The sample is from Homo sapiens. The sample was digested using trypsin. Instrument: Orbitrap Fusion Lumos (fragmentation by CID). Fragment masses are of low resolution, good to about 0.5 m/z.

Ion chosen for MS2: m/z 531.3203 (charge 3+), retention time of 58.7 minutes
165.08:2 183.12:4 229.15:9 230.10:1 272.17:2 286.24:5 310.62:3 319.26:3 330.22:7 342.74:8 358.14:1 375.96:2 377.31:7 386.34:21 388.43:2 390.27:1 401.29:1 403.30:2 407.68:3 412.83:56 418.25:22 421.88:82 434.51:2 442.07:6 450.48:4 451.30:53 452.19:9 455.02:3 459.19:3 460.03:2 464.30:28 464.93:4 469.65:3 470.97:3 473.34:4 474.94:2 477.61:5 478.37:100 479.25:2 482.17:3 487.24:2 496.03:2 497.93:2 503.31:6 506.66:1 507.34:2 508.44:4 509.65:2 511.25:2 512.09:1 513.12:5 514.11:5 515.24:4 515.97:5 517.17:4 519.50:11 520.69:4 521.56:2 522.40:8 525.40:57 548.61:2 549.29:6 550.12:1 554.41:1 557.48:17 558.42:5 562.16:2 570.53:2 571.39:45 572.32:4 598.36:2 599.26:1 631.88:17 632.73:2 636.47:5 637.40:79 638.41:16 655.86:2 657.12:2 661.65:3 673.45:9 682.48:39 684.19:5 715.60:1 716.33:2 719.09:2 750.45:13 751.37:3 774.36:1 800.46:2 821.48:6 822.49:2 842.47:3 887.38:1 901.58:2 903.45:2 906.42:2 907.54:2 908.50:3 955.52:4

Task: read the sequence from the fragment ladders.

Precursor m/z 531.3203, charge 3+, neutral mass 1590.939 Da.

Beginning at water plus a proton (19.018), read the y ions from the C-terminus:
y1 451.30: +432.28 = K(+304.21)
y2 637.40: +186.10 = W
y3 750.45: +113.05 = L/I
y4 821.48: +71.03 = A
y5 908.50: +87.02 = S
Intact peptide (MH+) less the final y ion: 683.45 = an unassigned stretch

b series, N-terminal residue first, counted from a proton (1.007):
b(n) 842.47: +841.46 = an unassigned stretch
b(n) 955.52: +113.05 = L/I
MH+ less water exceeds the last b ion by 618.42, corresponding to possibly K(+304.21) + W (order not shown)

That gives <683.45>SALWK[TMTpro]; these steps do not settle the rest. Read L as L or I.

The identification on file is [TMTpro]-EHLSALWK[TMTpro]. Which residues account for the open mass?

683.45 Da is [TMTpro]-EHL, whose residues add up to 683.393.
Its calculated mass is 1590.938 Da, and the precursor gives 1590.939.

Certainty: 99%
What each peak is:
y1	451.30
y2	637.40
y3	750.45
y4	821.48
y5	908.50
b4^2	386.34
b5	842.47
b5^2	421.88
b6	955.52
b6^2	478.37
b5-H2O^2	412.83
b7^2 or b2	571.39
prec-H2O^3	525.40
y1 13C	452.19
y2 13C	638.41
y3 13C	751.37
y4 13C	822.49